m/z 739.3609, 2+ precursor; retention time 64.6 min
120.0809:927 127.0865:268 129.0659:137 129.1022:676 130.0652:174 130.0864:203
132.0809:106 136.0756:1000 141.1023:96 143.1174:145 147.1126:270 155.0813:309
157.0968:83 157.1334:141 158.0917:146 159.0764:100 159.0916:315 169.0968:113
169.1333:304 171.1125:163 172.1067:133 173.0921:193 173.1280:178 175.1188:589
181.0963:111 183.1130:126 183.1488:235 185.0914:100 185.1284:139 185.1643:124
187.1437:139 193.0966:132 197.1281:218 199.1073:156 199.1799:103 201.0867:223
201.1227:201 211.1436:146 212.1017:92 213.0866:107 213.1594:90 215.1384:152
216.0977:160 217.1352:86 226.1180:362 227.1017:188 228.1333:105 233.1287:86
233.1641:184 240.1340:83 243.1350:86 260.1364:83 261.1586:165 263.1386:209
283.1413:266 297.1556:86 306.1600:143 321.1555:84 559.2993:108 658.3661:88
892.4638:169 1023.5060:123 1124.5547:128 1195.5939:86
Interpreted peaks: 559.2993 [y4], 658.3661 [y5], 892.4638 [y7], 1023.5060 [y8], 1124.5547 [y9], 1195.5939 [y10], 155.0813 [b2], 283.1413 [b3], 127.0865 [a2], 297.1556 [PQA internal], 136.0756 [imm. Y], 159.0916 [imm. W]
Rank 1: GPQATMYAVRPWT [0.85]
PTMs: none
Formula: C67H100N18O18S
Intensity explained: 24%
Backbone bonds with an ion: 7 of 12
Protein match: Methylmalonyl-CoA mutase (ACCUM_4111, A0A5S4EMK9)
Residues: 71-83
Peptide ends: one end was not made by the enzyme
Order taken from the database: G1-P2, Y7-A8, R10-T13

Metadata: Long-term metaproteomics, resolved with metagenomes, was combined with ex situ kinetic tests to study the ecophysiology of a nitrous oxide (N2O)-emitting wastewater treatment plant community across seasons. The aim was to find the environmental and operational triggers of nitrification imbalance that lead to N2O emissions. Runs are activated sludge biomass samples collected over time. Experimental condition: organism: wastewater treatment plant microbial community; extract: total protein, tryptic peptides. Digested with trypsin. The peptide ions were fragmented by HCD; the mass spectrometer was Q Exactive Plus.